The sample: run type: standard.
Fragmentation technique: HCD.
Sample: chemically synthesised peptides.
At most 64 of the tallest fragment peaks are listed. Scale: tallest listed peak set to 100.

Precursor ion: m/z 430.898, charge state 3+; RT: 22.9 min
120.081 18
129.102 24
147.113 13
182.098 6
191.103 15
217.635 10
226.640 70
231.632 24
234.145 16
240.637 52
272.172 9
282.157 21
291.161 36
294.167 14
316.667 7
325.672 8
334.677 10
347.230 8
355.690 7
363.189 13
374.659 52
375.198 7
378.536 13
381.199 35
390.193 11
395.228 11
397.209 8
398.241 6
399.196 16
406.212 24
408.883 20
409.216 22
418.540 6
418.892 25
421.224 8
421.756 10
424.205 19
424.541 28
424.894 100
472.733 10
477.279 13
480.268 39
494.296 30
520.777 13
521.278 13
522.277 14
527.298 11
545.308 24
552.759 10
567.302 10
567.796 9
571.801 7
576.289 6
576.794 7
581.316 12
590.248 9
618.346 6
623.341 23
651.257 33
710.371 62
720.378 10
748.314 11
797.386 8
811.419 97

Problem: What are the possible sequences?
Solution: RHSVTSEFLSK
ID confidence: 0.99
Competing matches: none close

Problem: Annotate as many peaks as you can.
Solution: F immonium at 120.08; y1-H2O at 129.10; y1 at 147.11; b3-H2O^2+ at 182.10; b3^2+ at 191.10; b4-H2O^2+ at 231.63; y2 at 234.15; b4^2+ at 240.64; b5-H2O^2+ at 282.16; b5^2+ at 291.16; b2 at 294.17; b6-H2O^2+ at 325.67; b6^2+ at 334.68; y3 at 347.23; y6^2+ at 355.69; b3-H2O at 363.19; b3 at 381.20; b7-H2O^2+ at 390.19; y7-H2O^2+ at 397.21; b7^2+ at 399.20; y7^2+ at 406.21; precursor-H2O^3+ at 424.89; b8^2+ at 472.73; b4 at 480.27; y4 at 494.30; y10^2+ at 567.80; b5 at 581.32; y5 at 623.34; y6 at 710.37; b7 at 797.39; y7 at 811.42